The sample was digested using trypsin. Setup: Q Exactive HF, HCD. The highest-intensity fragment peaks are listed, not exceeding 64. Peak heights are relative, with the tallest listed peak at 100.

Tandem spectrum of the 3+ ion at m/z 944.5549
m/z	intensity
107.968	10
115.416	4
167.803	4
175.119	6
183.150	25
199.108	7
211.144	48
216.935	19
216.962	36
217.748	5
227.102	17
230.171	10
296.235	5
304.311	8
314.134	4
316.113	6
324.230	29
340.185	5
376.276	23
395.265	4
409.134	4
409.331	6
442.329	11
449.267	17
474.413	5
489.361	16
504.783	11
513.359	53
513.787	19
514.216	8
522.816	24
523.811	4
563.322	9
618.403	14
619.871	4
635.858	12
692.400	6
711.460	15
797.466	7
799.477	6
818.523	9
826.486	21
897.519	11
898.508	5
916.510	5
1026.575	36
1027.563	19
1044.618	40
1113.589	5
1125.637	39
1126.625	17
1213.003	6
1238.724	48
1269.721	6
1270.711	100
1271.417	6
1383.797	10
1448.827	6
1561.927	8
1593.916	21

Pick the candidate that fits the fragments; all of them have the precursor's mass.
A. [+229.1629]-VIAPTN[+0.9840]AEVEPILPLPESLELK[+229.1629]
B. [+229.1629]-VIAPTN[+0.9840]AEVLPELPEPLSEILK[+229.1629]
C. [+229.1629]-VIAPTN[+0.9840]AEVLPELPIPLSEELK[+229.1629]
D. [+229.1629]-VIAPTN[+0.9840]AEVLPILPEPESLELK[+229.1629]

Candidate D. Matching the b and y ions to the spectrum gives 13 for A, 13 for B, 15 for C and 21 for D.

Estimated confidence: almost certain, 99%
Fragment assignments: 183.150 LP-CO internal | 199.108 PT internal | 211.144 LP internal | 227.102 PE internal | 230.171 whole tag | 314.134 PTN[+0.9840] internal | 316.113 N[+0.9840]AE internal | 324.230 LPI internal | 340.185 LPE internal | 376.276 y1 | 442.329 b2 | 489.361 y2 | 513.359 b3 | 514.216 PTN[+0.9840]AE internal | 522.816 y7^2+ | 618.403 y3 | 635.858 y9^2+ | 692.400 y10^2+ | 711.460 b5 | 797.466 y12^2+ | 818.523 y5 | 826.486 b6 | 897.519 b7 | 1026.575 b8 | 1044.618 y7 | 1125.637 b9 | 1238.724 b10 | 1270.711 y9 | 1383.797 y10 | 1561.927 b13 | 1593.916 y12